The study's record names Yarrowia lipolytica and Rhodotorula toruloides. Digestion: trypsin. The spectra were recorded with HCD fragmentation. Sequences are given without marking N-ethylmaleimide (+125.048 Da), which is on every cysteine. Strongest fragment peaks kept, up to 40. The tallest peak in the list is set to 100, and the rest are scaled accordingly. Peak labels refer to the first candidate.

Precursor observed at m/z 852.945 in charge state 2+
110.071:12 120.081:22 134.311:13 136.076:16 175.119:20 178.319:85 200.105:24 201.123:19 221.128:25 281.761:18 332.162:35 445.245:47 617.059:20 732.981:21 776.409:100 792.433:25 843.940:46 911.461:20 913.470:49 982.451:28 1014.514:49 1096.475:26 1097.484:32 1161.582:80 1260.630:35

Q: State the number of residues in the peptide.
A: The peptide has 15 residues.

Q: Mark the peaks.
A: 175.119 -> y1 +R | 776.409 -> y7 | 913.470 -> y8 +H | 1014.514 -> y9 +T | 1161.582 -> y10 +F | 332.162 -> b3 +PSF | 445.245 -> b4 +I | 792.433 -> b7 +VFT | 843.940 -> precursor-H2O^2 | 110.071 -> Imm-H | 120.081 -> Imm-F

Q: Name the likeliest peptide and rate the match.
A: PSFIVFTHPSGNFVR (0.99)

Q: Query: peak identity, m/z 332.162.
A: The ion observed at m/z 332.162 is b3. It represents the first 3 residues (PSF), charge 1+.